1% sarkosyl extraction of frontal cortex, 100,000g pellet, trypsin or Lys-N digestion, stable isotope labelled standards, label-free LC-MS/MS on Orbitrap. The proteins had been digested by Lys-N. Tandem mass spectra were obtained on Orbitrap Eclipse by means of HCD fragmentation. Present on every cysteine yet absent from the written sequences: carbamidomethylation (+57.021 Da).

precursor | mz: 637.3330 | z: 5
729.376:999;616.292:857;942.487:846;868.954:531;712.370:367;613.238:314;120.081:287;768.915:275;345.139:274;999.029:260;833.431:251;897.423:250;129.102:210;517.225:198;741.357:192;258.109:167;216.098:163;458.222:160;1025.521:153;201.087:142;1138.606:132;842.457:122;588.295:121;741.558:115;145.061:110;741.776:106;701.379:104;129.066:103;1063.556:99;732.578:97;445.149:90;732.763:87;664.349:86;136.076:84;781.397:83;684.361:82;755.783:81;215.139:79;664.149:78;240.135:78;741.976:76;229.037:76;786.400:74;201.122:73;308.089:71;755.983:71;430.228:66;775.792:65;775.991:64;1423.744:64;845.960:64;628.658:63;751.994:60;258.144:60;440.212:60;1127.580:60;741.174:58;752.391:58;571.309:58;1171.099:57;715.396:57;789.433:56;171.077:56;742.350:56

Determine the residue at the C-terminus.
E (glutamate).

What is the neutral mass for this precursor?
Applying (m/z − 1.00728) × 5 yields 3181.629 Da.

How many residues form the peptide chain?
Length: 30 residues.

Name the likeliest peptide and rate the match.
1) KESGDVLLSGAEIFAELGEVIKGVKPAHCE 0.99

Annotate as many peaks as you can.
ion	m/z
Imm-F	120.081
int GA	129.066
int SG	145.061
int AE	201.087
int LS	201.122
int SGA	216.098
b(2)-H2O	240.135
int GAE	258.109
b(2)	258.144
y(2)	308.089
int SGAE	345.139
y(8)-H2O++	440.212
y(3)	445.149
b(5)	517.225
a(6)	588.295
y(5)	613.238
b(6)	616.292
y(17)+++	628.658
a(7)	701.379
y(13)++	712.370
b(7)	729.376
y(14)++	768.915
y(15)++	833.431
b(8)	842.457
y(16)++	868.954
y(8)	897.423
y(17)++	942.487
y(18)++	999.029
y(9)	1025.521
y(19)++	1063.556
y(21)++	1127.580
y(10)	1138.606
y(22)++	1171.099
y(13)	1423.744

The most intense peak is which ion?
For m/z 729.376, the assignment is b(7): the first 7 residues (KESGDVL), charge 1+.

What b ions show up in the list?
b2, b5, b6, b7 and b8.

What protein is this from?
Ketimine reductase mu-crystallin (CRYM, Q14894), residues 256 to 285.

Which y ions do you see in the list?
y2, y3, y5, y8, y9, y10, y13, y14, y15, y16, y17, y18, y19, y21 and y22.